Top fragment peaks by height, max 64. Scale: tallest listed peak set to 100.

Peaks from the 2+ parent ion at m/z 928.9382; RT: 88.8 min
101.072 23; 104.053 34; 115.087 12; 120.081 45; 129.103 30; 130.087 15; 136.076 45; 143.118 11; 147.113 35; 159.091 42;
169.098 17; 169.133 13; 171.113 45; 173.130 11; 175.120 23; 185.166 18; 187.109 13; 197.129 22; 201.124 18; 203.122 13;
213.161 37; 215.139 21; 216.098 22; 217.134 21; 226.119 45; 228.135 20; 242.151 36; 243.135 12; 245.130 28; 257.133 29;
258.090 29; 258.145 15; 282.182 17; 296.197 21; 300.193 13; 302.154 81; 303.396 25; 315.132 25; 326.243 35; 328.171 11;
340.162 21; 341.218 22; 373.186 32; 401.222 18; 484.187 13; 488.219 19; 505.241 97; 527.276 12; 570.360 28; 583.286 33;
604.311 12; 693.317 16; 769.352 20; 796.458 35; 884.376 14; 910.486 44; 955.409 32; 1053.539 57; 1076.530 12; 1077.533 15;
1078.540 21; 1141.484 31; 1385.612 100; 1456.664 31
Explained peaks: 175.120 [y1]; 583.286 [y5]; 769.352 [y7]; 884.376 [y8]; 955.409 [y9]; 1141.484 [y10]; 1385.612 [y12]; 693.317 [y12^2+]; 1456.664 [y13]; 171.113 [b2]; 302.154 [b3]; 401.222 [b4]; 143.118 [a2]; 104.053 [imm(M)]; 120.081 [imm(F)]; 159.091 [imm(W)]
Proposed peptides:
- VAMVAPFWADADFSSSR (99%)
Error: +3.0 ppm
Cleavages seen: 10 of 16
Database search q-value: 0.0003

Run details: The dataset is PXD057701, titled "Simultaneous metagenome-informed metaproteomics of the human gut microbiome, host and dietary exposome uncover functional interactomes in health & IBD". The study covers Homo sapiens and Mus musculus. Protein cleavage by trypsin. The technique used to fragment the peptides was HCD.